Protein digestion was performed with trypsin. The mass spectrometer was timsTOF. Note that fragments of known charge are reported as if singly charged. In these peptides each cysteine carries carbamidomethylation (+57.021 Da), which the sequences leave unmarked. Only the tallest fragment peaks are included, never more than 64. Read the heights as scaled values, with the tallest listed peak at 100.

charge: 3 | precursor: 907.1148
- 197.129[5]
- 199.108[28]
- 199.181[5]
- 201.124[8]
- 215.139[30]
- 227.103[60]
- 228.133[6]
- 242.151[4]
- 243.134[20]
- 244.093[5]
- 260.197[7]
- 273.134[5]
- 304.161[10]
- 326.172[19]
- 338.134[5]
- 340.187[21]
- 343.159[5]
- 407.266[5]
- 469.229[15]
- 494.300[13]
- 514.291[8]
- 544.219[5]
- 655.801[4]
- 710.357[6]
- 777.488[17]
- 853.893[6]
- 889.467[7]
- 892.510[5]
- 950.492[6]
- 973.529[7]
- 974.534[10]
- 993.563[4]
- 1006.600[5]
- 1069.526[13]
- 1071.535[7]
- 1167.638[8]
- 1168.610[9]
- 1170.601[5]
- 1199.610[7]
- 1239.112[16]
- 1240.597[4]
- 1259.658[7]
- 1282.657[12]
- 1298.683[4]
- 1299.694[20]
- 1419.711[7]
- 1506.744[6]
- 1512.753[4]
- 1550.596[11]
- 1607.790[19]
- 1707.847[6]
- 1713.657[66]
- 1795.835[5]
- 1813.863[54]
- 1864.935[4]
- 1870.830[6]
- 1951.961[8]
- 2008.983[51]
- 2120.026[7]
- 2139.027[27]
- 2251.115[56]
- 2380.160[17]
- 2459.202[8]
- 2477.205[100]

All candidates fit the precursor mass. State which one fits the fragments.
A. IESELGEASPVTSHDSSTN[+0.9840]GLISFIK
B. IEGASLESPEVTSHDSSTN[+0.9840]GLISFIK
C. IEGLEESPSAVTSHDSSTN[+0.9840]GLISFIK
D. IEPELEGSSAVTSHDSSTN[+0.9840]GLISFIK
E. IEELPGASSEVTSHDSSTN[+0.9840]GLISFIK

It is D, IEPELEGSSAVTSHDSSTN[+0.9840]GLISFIK.

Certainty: 0.99
Peak labels:
199.108	internal EP-CO
201.124	internal VT
215.139	a2+
227.103	internal EP
243.134	b2+
260.197	y2+
340.187	b3+
407.266	y3+
469.229	b4+
494.300	y4+
710.357	y13++
777.488	y7+
892.510	y8+
993.563	y9+
1069.526	y21++
1167.638	y11+
1239.112	y24++
1282.657	y12+
1419.711	y13+
1506.744	y14+
1607.790	y15+
1864.935	y18+
1951.961	y19+
2008.983	y20+
2120.026	y21-H2O+
2251.115	y22+
2380.160	y23+
2459.202	y24-H2O+
2477.205	y24+